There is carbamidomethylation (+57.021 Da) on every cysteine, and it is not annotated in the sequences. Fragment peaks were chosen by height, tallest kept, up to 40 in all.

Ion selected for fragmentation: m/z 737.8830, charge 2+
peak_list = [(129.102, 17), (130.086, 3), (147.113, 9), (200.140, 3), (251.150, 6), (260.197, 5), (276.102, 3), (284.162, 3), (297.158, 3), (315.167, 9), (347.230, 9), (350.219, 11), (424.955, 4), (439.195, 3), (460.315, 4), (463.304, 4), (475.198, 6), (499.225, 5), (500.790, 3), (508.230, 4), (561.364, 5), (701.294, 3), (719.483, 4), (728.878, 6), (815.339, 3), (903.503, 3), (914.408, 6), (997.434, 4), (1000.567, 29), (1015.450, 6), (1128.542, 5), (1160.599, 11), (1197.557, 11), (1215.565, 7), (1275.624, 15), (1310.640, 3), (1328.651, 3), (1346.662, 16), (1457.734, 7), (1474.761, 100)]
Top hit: KADCPENVTLSLK - 99%
PTMs: only the fixed ones
Share of listed intensity explained: 88%
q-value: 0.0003
Protein match: Interferon-stimulated 20 kDa exonuclease-like 2 (Isg20l2, Q3U1G5)
Position in protein: 307-319
Taxon: Mus musculus
Neutral mass: 1473.751 Da
Fragment annotation: y1-H2O = 129.102, y1-NH3 = 130.086, y1 = 147.113, b2 = 200.140, y2 = 260.197, b3-H2O = 297.158, b3 = 315.167, y3 = 347.230, y4 = 460.315, b4 = 475.198, b9-H2O²⁺ = 499.225, y9²⁺ = 500.790, b9²⁺ = 508.230, y5 = 561.364, b6 = 701.294, parent-H2O²⁺ = 728.878, b7 = 815.339, y8 = 903.503, b8 = 914.408, b9-H2O = 997.434, y9 = 1000.567, b9 = 1015.450, b10 = 1128.542, y10 = 1160.599, b11-H2O = 1197.557, b11 = 1215.565, y11 = 1275.624, b12-H2O = 1310.640, b12 = 1328.651, y12 = 1346.662, parent = 1474.761

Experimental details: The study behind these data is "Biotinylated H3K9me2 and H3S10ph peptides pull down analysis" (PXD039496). The analysed material came from Mus musculus. The sample: strain: EGFP-SSC cell line; material: spermatogonial stem cell lysate; treatment: H3S10ph peptide bait; time: 48 h differentiation co-culture; extract: biotin-streptavidin peptide pull-down, on-bead digest. Proteins were digested with trypsin. Acquisition instrument: Orbitrap Fusion Lumos. Fragment m/z values are singly charged equivalents where a charge could be assigned, and as recorded otherwise.